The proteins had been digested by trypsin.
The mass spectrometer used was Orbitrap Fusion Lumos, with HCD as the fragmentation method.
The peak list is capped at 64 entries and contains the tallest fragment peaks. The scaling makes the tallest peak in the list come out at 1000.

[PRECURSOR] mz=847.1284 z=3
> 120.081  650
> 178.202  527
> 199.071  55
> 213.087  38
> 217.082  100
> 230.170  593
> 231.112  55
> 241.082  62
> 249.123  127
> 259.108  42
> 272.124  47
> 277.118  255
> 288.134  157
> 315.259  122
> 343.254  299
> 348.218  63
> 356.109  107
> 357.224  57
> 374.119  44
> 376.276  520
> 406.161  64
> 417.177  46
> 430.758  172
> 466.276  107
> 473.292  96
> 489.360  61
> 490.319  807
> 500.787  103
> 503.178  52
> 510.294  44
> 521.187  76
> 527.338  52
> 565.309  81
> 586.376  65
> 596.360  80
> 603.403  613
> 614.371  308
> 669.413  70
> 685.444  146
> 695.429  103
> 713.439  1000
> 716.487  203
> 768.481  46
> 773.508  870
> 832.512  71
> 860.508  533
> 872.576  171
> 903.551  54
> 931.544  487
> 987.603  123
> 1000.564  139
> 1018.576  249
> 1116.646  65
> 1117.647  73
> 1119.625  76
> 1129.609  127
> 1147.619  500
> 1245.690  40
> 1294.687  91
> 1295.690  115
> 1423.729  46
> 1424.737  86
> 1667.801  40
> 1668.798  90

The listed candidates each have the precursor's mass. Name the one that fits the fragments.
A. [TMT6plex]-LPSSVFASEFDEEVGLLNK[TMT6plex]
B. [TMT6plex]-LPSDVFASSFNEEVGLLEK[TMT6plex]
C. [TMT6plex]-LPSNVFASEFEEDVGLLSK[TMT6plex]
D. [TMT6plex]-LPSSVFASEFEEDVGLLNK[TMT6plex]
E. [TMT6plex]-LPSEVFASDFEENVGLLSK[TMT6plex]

Option D. b and y ions matched to peaks: 17 for A, 3 for B, 3 for C, 20 for D and 3 for E.

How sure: very high, 99%
Fragment annotation:
376.28: y1
490.32: y2
603.40: y3
716.49: y4
773.51: y5
872.58: y6
987.60: y7
1116.65: y8
1245.69: y9
343.25: b1
527.34: b3
614.37: b4
713.44: b5
860.51: b6
931.54: b7
1018.58: b8
1147.62: b9
1294.69: b10
1423.73: b11
1667.80: b13
473.29: y2-NH3
586.38: y3-NH3
596.36: b4-H2O
695.43: b5-H2O
1000.56: b8-H2O
1129.61: b9-H2O
315.26: a1
685.44: a5
832.51: a6
903.55: a7
1119.63: a9
199.07: internal SE-H2O
217.08: internal SE
249.12: internal EF-CO
259.11: internal EF-H2O
272.12: internal PSS
277.12: internal EF
356.11: internal EED-H2O
374.12: internal EED
406.16: internal EFE
521.19: internal FEED
120.08: imm F
230.17: tag ion
1117.65: y8 13C
1295.69: b10 13C